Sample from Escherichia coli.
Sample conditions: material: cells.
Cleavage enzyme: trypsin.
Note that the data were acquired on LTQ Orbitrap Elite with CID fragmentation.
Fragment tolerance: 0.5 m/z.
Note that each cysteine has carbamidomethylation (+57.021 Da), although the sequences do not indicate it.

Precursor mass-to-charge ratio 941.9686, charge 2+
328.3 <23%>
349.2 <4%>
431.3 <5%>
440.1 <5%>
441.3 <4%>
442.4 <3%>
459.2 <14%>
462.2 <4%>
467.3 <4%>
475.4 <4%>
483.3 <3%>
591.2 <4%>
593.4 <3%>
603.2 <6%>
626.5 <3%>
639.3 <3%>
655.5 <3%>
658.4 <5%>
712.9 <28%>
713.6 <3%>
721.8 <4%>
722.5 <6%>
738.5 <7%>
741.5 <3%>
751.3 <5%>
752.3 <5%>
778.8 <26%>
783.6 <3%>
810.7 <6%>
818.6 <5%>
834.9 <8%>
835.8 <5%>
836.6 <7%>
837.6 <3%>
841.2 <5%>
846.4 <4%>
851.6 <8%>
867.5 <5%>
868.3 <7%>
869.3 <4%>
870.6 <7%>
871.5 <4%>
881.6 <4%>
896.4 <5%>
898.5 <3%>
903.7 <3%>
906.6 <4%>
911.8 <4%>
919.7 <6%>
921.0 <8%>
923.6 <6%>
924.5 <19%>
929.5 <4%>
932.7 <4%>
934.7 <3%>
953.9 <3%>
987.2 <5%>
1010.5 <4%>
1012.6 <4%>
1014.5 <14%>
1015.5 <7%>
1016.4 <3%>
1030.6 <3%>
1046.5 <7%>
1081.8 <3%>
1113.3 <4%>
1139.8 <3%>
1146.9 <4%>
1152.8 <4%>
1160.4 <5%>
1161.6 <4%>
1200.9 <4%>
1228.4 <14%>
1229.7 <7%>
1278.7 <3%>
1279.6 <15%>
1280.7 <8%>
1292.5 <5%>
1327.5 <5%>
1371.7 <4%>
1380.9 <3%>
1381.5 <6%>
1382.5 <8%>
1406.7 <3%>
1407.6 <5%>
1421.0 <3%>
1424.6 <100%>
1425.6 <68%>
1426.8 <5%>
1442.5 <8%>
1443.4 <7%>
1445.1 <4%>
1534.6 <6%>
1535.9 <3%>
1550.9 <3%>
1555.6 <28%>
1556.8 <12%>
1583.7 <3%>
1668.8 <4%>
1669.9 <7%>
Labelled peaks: 349.2 = y3, 462.2 = y4, 591.2 = y5, 1014.5 = y8, 1228.4 = y10, 1327.5 = y11, 1424.6 = y12, 712.9 = y12++, 1555.6 = y13, 778.8 = y13++, 1668.8 = y14, 834.9 = y14++, 328.3 = b3, 459.2 = b4, 1292.5 = b11, 1534.6 = b13, 1407.6 = y12-NH3, 752.3 = b7-H2O, 431.3 = a4, 1015.5 = y8 iso1, 1425.6 = y12 iso1, 1556.8 = y13 iso1
Peptide: TIIMPVDVFEM[+15.9949]ELSDK
Match probability: 0.99
Formula: C83H135N17O28S2; Calculated monoisotopic mass: 1881.9104 Da; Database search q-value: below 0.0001; Taxon: Escherichia coli; Observed mass: 1881.923 Da; Stretches of unproven order: T1-I2, D7-V8, F9-M11, S14-K16